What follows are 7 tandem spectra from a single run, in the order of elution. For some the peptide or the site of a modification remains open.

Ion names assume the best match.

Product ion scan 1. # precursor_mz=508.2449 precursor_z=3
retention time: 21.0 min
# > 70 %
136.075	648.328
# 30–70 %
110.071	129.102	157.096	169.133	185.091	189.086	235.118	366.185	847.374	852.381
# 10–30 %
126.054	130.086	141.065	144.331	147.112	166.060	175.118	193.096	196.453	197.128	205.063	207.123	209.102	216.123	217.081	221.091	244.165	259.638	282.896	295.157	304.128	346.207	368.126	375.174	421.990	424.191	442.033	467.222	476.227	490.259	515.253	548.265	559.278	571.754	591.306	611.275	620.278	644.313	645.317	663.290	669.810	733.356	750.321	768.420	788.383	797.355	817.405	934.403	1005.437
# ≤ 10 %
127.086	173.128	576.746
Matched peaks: immonium H at 110.071, y1-H2O+ at 129.102, y1-NH3+ at 130.086, y1+ at 147.112, a2+ at 157.096, b2+ at 185.091, b5++ at 259.638, b6++ at 295.157, y3+ at 346.207, y8++ at 424.191, y5+ at 548.265, y11++ at 571.754, y12-H2O++ at 611.275, y12++ at 620.278, y6+ at 663.290, y13++ at 669.810, y7+ at 750.321, y8+ at 847.374, y9+ at 934.403, y10+ at 1005.437
Ranking:
  SPVPHASPSDSDQAK - 0.99
Bonds covered: 11 of 14
Looks chimeric with: YGM(+15.99)GTSVER, 2+, precursor 508.23. Ions: y1+ at 175.118, b2+ at 221.091, b3+ at 368.126, y4+ at 490.259, y5+ at 591.306, y6+ at 648.328, y8+ at 852.381

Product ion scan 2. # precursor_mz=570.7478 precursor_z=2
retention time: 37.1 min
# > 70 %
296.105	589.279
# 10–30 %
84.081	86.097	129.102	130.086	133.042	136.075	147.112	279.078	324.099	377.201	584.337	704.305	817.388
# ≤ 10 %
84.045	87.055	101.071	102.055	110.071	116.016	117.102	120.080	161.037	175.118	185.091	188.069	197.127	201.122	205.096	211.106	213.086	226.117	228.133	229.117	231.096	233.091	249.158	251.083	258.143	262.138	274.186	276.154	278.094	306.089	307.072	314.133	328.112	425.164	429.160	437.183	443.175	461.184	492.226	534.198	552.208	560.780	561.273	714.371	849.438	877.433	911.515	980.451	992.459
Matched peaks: immonium E-H2O at 84.045, immonium K-NH3 at 84.081, immonium L/I at 86.097, immonium E at 102.055, y1-H2O+ at 129.102, y1-NH3+ at 130.086, a1+ at 133.042, immonium Y at 136.075, y1+ at 147.112, int DP-CO at 185.091, int LD-CO at 201.122, int DP at 213.086, int LD at 229.117, int TE at 231.096, y2-H2O+ at 258.143, y2+ at 276.154, a2+ at 296.105, b2-H2O+ at 306.089, int PDT at 314.133, b2+ at 324.099, int DPD at 328.112, y3+ at 377.201, int DPDT at 429.160, b3+ at 437.183, int PDTE at 443.175, y4+ at 492.226, b4-H2O+ at 534.198, b4+ at 552.208, y5+ at 589.279, y6+ at 704.305, y7+ at 817.388, y8+ at 980.451
Ranking:
  C(+57.02)YLDPDTEK - 0.99
Bonds covered: 8 of 8

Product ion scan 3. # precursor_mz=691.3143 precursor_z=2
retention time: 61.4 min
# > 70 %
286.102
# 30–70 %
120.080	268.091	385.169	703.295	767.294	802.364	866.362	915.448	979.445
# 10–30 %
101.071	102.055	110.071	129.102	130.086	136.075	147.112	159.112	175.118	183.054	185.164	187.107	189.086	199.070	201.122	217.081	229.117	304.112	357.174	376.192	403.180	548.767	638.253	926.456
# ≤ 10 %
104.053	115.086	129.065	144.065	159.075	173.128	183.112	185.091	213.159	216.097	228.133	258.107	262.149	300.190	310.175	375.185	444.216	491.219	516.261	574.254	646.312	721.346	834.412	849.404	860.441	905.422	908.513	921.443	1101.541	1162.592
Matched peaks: immonium E at 102.055, immonium M at 104.053, int SV-CO at 159.112, y1+ at 175.118, int VI-CO at 185.164, int SV at 187.107, a2+ at 189.086, b2-H2O+ at 199.070, int VE-CO at 201.122, int VI at 213.159, b2+ at 217.081, int VE at 229.117, y2+ at 262.149, b3-H2O+ at 286.102, int SVI at 300.190, b3+ at 304.112, a4+ at 375.185, y3+ at 376.192, b4-H2O+ at 385.169, b4+ at 403.180, y4+ at 491.219, b5+ at 516.261, y5-CH4SO+ at 574.254, y5+ at 638.253, y6-CH4SO+ at 703.295, y6+ at 767.294, y7-CH4SO+ at 802.364, y7+ at 866.362, y8-CH4SO+ at 915.448, y8+ at 979.445, y10-CH4SO+ at 1101.541
Ranking:
  DTSVIVEM(+15.99)DNSR - 0.99
Bonds covered: 10 of 11

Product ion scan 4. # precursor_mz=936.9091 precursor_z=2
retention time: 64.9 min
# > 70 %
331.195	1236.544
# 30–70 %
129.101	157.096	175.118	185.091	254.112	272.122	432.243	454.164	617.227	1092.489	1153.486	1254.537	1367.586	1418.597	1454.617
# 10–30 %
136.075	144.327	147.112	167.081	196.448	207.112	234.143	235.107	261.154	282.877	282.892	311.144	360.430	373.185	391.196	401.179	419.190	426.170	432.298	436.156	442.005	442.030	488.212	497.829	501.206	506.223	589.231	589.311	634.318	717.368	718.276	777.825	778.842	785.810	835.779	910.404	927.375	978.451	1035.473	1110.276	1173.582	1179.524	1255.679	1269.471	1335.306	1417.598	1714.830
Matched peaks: y1-H2O+ at 129.101, y1+ at 147.112, a2+ at 157.096, b2-H2O+ at 167.081, b2+ at 185.091, int SF-CO at 207.112, y2+ at 234.143, int SF at 235.107, b3-H2O+ at 254.112, b3+ at 272.122, y3+ at 331.195, a4+ at 391.196, b4-H2O+ at 401.179, b4+ at 419.190, y4+ at 432.243, b5-H2O+ at 488.212, b5+ at 506.223, y6+ at 634.318, y10+ at 978.451, y11+ at 1035.473, y12+ at 1092.489, y13+ at 1179.524, y14+ at 1236.544, y15+ at 1367.586, y16+ at 1454.617
Ranking:
  SPSFSMGSGGGSAEAMTPSK - 0.99
Bonds covered: 14 of 19

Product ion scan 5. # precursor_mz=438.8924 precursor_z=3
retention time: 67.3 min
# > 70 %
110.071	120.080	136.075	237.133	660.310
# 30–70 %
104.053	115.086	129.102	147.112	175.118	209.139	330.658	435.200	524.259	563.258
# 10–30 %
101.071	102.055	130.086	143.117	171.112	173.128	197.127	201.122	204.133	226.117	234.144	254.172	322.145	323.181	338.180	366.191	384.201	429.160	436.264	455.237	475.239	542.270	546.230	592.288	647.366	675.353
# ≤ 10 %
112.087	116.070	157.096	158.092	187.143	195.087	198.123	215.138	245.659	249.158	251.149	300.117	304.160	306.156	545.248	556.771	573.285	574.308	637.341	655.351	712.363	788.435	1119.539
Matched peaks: immonium Q at 101.071, immonium E at 102.055, immonium M at 104.053, immonium H at 110.071, immonium R-NH3 at 112.087, immonium F at 120.080, y1-NH3+ at 158.092, int SL-CO at 173.128, y1+ at 175.118, int PQ-CO at 198.123, int SL at 201.122, a2+ at 209.139, int PQ at 226.117, b2+ at 237.133, y2+ at 304.160, y5-NH3++ at 322.145, y5++ at 330.658, b3-H2O+ at 366.191, b3+ at 384.201, y3+ at 435.200, b4+ at 455.237, b5-H2O+ at 524.259, b5+ at 542.270, y4-H2O+ at 545.248, y4-NH3+ at 546.230, y4+ at 563.258, b6-H2O+ at 637.341, b6+ at 655.351, y5+ at 660.310
Ranking:
  HVFASLPQMER - 0.99
Bonds covered: 9 of 10

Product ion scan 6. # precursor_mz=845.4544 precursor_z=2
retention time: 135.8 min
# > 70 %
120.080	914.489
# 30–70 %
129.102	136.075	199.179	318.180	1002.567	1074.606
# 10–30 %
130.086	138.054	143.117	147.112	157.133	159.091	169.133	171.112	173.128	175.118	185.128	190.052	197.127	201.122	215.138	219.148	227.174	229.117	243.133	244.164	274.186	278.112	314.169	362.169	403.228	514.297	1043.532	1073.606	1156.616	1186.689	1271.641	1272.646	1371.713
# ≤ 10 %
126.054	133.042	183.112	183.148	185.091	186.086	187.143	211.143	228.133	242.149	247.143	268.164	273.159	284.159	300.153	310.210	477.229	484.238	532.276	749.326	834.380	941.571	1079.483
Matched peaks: immonium F at 120.080, y1-H2O+ at 129.102, y1-NH3+ at 130.086, y1+ at 147.112, b1+ at 190.052, b6+ at 749.326, y8+ at 941.571
Ranking:
  (+42.01)-M(+15.99)FGQQVLVLNQNIK - 0.60

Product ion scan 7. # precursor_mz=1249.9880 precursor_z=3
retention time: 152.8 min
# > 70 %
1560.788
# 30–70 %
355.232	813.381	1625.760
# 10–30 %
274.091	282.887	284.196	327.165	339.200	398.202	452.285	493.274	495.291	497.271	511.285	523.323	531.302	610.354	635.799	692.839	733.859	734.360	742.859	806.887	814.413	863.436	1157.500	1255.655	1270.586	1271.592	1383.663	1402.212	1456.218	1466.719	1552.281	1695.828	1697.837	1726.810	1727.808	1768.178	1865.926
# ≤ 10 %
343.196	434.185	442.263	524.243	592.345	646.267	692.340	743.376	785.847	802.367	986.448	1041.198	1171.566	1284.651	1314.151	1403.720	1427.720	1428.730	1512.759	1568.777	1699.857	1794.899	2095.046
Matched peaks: b3+ at 284.196, b4+ at 355.232, y4+ at 434.185, b5+ at 442.263, int PLGGGL at 495.291, b6-H2O+ at 511.285, b7-H2O+ at 610.354, y6+ at 646.267, y7+ at 802.367, y10+ at 1171.566, y11+ at 1284.651, y30-NH3++ at 1552.281, y30++ at 1560.788, y14+ at 1695.828, y15+ at 1794.899, y16+ at 1865.926
Ranking:
  AVIASSVPLGGGLSSSASLEVAVYTFLQQLRPDDGDK - 0.90
Bonds covered: 12 of 36

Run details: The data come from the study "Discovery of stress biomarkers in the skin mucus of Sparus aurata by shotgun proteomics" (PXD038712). Sample origin: Sparus aurata. Sample details: material: skin mucus; treatment: hypoxia. Protease: trypsin. The peptides were measured on Q Exactive.